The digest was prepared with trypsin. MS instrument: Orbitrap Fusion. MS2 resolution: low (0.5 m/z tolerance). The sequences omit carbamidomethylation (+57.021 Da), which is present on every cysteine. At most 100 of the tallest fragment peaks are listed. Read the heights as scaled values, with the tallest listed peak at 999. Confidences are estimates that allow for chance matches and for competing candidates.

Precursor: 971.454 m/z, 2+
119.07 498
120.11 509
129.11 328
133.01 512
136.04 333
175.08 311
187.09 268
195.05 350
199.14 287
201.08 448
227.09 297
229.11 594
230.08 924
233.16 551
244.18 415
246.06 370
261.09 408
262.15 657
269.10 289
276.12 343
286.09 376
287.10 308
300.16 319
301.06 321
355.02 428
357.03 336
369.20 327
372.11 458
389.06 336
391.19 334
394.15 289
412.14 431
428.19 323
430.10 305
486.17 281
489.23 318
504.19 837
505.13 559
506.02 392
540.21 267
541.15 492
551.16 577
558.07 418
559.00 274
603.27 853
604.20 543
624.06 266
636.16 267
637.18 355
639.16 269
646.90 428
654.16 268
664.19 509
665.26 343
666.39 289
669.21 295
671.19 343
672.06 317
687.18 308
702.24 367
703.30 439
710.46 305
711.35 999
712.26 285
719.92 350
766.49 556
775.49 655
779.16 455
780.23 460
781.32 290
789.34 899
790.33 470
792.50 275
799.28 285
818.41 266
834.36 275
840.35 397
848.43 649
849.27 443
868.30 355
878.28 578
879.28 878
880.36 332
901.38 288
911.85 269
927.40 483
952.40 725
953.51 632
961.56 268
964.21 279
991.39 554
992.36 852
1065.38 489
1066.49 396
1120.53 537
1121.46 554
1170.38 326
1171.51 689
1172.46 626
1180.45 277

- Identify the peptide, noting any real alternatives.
  TQGSDSGEDLYSVVLESR
Conf.: 99%

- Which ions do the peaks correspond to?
  * 175.08 = y1
* 262.15 = y2
* 391.19 = y3
* 504.19 = y4
* 603.27 = y5
* 702.24 = y6
* 789.34 = y7
* 952.40 = y8
* 1065.38 = y9
* 1180.45 = y10
* 230.08 = b2
* 489.23 = b5
* 486.17 = y4-H2O
* 911.85 = y17-H2O++
* 269.10 = b3-H2O
* 357.03 = b4-NH3
* 136.04 = imm(Y)
* 790.33 = y7 M+1
* 1066.49 = y9 M+1

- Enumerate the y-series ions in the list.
  y1, y2, y3, y4, y5, y6, y7, y8, y9 and y10.